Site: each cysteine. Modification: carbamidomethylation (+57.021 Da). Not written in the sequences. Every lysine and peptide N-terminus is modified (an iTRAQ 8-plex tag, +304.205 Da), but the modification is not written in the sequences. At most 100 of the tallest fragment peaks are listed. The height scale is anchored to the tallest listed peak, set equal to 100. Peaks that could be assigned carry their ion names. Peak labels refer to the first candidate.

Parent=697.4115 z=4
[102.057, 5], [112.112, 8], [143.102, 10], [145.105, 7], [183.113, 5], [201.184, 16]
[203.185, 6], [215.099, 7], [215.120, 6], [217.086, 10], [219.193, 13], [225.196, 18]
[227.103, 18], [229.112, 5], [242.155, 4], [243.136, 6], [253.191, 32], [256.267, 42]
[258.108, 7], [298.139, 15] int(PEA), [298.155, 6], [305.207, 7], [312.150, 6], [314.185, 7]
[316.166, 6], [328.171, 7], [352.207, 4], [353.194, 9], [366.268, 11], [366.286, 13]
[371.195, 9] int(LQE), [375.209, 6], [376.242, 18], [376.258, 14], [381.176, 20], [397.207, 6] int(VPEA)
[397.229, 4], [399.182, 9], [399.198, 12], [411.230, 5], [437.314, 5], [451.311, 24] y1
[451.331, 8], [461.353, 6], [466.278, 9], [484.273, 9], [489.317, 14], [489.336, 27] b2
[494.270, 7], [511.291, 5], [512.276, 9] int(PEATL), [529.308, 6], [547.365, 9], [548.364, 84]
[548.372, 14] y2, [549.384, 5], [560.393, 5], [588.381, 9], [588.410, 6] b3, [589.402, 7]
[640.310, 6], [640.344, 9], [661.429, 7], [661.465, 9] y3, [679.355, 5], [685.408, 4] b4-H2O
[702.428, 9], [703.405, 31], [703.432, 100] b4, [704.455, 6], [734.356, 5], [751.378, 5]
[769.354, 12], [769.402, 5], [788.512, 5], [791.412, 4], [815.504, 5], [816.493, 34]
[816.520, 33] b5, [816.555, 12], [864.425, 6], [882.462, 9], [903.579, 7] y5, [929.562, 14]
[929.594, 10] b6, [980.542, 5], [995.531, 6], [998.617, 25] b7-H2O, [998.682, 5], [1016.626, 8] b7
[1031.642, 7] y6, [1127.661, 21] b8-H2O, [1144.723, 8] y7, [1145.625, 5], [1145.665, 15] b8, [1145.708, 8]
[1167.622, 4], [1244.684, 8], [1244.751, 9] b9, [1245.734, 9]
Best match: ALVDILSEVPEATLQEILPK [very high]
Mods: only the fixed ones | Calculated mass: 2785.6302 Da | Intensity explained: 31% | Bond coverage: 14 of 19 | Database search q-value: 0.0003 | Protein: MYB binding protein 1a (MYBBP1A, A0ABI8AC58) | Location: 183-202 | Neutral mass: 2785.617 Da | Order not shown by the fragments: A1-L2, P10-T13, E16-I17

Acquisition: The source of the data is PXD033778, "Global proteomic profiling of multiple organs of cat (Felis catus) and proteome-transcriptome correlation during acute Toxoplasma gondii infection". The sample is from Felis catus. Sample details: time: 7 days post-infection. The digest was prepared with trypsin. Acquisition was done on TripleTOF 5600.